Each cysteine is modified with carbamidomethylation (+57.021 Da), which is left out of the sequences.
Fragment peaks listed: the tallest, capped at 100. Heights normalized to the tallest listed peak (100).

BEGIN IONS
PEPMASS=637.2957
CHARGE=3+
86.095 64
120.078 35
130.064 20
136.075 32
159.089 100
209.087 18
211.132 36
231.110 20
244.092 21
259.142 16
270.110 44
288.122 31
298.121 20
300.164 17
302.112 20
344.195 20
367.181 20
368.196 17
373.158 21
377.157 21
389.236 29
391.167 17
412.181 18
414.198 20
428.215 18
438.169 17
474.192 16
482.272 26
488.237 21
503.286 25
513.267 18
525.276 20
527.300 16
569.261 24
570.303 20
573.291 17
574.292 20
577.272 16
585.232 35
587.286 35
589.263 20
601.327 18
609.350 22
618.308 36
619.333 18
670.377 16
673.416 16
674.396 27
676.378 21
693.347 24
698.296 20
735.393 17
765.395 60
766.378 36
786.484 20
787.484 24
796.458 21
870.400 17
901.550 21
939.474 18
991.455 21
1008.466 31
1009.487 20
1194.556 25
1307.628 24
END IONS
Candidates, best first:
- (+42.01)-SWGTELWDQFDNLEK (prob. 99%)
Molecular formula: C87H120N20O29 | Mass error: +6.4 ppm | Bond coverage: 7 of 14 | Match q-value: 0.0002 | Protein: Formin-binding protein 1 (FNBP1, Q96RU3) | Position in protein: 2-16 | Residues the ladder does not order: S1-T4, D8-F10, L13-K15
Matched peaks:
86.095 immonium L/I
120.078 immonium F
159.089 immonium W
298.121 b(2)-H2O
389.236 y(3)
474.192 b(4)
503.286 y(4)
585.232 b(5)-H2O
589.263 y(9)-NH3^2+
618.308 y(5)
991.455 y(8)-NH3
1008.466 y(8)
1194.556 y(9)
1307.628 y(10)

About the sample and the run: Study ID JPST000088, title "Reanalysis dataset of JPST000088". The sample was sourced from Homo sapiens. Raw data were re-searched with three search engines and a combined score under target-decoy FDR control. Runs are repeated analyses of the same fibroblast line, with no experimental groups. Digestion enzyme: trypsin. Instrument: TripleTOF 5600.